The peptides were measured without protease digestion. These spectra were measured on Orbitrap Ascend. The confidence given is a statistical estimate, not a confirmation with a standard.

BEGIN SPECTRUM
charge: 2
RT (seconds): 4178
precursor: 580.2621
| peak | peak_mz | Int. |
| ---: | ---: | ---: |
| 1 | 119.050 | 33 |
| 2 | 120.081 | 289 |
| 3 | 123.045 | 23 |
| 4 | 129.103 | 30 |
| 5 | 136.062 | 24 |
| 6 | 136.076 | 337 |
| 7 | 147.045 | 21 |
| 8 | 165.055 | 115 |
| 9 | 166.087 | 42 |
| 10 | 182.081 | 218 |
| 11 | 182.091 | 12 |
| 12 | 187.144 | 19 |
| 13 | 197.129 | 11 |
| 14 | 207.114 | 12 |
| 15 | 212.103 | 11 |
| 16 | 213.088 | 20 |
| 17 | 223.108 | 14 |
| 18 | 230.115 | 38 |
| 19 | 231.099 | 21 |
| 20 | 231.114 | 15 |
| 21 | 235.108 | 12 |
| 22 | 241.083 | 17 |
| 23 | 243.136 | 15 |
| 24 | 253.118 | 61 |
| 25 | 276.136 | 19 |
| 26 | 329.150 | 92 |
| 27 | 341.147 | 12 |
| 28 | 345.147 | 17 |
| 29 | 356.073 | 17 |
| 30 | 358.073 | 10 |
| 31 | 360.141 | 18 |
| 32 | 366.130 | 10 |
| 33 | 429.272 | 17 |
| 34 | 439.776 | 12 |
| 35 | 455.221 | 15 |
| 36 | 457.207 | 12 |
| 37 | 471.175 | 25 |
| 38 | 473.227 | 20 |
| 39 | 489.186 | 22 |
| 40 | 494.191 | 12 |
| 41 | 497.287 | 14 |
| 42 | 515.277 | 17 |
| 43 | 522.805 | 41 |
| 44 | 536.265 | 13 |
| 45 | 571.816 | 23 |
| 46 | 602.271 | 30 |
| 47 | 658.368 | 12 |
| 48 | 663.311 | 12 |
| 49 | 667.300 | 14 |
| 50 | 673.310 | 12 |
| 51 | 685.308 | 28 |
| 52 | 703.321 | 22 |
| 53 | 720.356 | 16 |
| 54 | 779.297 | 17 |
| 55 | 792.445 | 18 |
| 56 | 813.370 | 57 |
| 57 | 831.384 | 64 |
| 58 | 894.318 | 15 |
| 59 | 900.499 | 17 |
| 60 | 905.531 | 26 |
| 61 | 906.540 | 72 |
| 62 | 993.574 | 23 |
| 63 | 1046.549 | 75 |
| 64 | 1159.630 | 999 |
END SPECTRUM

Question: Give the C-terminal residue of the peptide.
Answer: Y (tyrosine).

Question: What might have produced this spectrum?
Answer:
#1 LTEEETQFY, near certain, 99%

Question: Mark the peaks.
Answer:
182.081	y1
329.150	y2
457.207	y3
473.227	b4
602.271	b5
703.321	b6
831.384	b7
197.129	b2-H2O
455.221	b4-H2O
685.308	b6-H2O
813.370	b7-H2O
187.144	a2
360.141	int. TEE
489.186	int. TEEE
120.081	imm(F)
136.076	imm(Y)

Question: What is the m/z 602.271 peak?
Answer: The signal at m/z 602.271 corresponds to b5, namely the first 5 residues (LTEEE), charge 1+.

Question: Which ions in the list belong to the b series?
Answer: b4, b5, b6 and b7.

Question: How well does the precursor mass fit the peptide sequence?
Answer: Using the theoretical m/z of 580.2613, one obtains an error of +1.3 ppm.